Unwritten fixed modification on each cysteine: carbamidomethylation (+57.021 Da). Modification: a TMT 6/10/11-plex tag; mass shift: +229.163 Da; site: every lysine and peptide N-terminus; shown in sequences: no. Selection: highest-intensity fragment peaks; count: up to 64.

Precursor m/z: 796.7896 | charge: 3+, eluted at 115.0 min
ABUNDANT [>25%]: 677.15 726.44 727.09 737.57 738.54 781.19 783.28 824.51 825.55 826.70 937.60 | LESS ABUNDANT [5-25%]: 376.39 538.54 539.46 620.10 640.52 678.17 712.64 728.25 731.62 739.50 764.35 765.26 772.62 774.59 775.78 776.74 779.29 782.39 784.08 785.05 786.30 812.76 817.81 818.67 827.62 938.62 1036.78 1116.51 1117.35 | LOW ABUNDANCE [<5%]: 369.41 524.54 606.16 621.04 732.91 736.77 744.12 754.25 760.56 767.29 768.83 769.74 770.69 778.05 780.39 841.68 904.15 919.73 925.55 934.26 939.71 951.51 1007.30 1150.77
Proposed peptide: KSQSWYNVLSPTYK
Reliability: near certain
Chemical formula: C103[13C]12H177N22[15N]3O29
Calculated mass: 2387.3458 Da
Intensity explained: 62%
Backbone bonds with an ion: 8 of 13
Measured neutral mass: 2387.347 Da
Fragment matches:
376.39: y1
539.46: y2
620.10: b6²⁺
640.52: y3
677.15: b7²⁺
726.44: b8²⁺
737.57: y4
738.54: y4 13C
783.28: b9²⁺
785.05: y11-H2O²⁺
817.81: b10-H2O²⁺
824.51: y5
825.55: y5 13C
826.70: b10²⁺
925.55: b12²⁺
937.60: y6
938.62: y6 13C
1007.30: b13²⁺
1036.78: y7
1150.77: y8

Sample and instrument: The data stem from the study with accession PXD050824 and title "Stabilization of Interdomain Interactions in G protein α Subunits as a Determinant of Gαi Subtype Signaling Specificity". organism=Homo sapiens. Proteins were cut into peptides with trypsin. Instrument = Orbitrap Fusion; fragmentation = CID. MS2 resolution: low (0.5 m/z tolerance).